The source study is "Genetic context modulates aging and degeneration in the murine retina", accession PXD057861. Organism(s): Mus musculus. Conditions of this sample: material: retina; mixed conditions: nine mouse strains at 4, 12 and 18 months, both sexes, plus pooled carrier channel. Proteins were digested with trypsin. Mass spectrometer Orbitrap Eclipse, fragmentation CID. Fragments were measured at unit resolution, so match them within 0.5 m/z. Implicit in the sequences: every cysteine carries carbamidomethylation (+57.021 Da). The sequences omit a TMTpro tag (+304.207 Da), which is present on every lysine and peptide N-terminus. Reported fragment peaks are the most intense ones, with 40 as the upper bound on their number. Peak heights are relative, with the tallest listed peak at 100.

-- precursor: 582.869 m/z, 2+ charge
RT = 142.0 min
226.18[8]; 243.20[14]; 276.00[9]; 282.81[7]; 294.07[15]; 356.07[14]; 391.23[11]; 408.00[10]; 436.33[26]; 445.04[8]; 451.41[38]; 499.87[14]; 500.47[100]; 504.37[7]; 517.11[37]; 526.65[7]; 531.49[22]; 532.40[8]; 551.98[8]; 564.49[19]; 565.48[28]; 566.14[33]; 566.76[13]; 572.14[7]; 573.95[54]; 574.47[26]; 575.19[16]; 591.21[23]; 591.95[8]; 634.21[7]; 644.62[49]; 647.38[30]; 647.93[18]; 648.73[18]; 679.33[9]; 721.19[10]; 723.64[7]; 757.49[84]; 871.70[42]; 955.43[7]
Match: LLLLNQF - fairly confident
Intensity explained: 34%
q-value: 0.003
Protein match: Alpha-mannosidase 2C1 (Man2c1, Q91W89)
Protein positions: 569-575
Taxon: Mus musculus
Precursor neutral mass: 1163.723 Da
Peptide ends: one end was not made by the enzyme
Stretches of unproven order: L1-L2, Q6-F7
Explained peaks:
y2 294.07
y3-NH3 391.23
y4-NH3 504.37
b2 531.49
b2+i 532.40
p-H2O²⁺ 573.95
y5 634.21
b3 644.62
b4 757.49
b5 871.70